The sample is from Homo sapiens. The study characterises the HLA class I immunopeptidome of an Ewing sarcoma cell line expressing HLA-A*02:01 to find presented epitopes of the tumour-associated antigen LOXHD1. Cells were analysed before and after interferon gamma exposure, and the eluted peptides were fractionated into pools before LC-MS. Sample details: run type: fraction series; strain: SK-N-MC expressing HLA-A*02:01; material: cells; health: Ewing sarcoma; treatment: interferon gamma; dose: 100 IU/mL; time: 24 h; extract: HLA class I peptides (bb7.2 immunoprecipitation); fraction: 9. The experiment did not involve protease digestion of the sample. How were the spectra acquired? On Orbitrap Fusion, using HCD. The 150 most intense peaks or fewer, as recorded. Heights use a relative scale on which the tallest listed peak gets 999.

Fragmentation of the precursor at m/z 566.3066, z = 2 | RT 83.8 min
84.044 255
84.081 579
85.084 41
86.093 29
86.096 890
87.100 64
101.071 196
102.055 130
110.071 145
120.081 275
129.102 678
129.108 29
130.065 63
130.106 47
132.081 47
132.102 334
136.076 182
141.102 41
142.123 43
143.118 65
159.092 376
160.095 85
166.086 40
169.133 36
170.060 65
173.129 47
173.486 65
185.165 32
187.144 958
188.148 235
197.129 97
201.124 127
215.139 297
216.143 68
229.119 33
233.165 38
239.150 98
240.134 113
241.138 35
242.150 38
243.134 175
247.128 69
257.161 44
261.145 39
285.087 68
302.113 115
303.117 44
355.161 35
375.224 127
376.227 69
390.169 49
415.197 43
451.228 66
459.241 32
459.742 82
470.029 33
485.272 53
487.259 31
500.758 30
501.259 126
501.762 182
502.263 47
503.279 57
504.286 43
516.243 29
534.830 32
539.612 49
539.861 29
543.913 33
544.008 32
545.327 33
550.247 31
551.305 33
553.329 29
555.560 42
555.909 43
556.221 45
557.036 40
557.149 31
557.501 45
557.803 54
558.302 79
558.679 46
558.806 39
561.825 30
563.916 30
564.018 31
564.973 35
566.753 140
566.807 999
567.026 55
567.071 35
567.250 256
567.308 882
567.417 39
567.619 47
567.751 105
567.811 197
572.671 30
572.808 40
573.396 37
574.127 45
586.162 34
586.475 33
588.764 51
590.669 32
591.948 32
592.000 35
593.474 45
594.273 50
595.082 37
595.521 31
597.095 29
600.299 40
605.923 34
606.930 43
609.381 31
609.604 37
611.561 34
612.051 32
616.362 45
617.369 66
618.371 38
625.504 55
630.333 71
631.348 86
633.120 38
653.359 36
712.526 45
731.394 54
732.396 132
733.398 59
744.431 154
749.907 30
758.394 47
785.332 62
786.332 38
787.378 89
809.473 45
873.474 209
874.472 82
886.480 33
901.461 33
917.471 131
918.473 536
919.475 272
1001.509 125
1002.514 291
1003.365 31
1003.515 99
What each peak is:
y1 +L: 132.102
y2 +D: 247.128
y3 +K: 375.224
y4 +Q: 503.279
y5 +I: 616.362
y6 +D: 731.394
y7 +W: 917.471
y7^2: 459.241
b2 +TL: 215.139
b4 +WD: 516.243
b8^2: 500.758
y2-H2O: 229.119
y4-H2O: 485.272
b2-H2O: 197.129
a2: 187.144
LWD internal: 415.197
immonium Q-NH3: 84.044
immonium K-NH3: 84.081
immonium L/I: 86.096
immonium Q: 101.071
immonium W: 159.092
immonium K-NH3+i: 85.084
immonium L/I+i: 87.100
immonium W+i: 160.095
a2+i: 188.148
b2+i: 216.143
y3+i: 376.227
Match: TLWDIQKDL 99%
Formula: C52H82N12O16
Backbone bonds with an ion: 7 of 8
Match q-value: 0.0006
From protein: L-lactate dehydrogenase B chain (LDHB, P07195)
Neutral mass: 1130.599 Da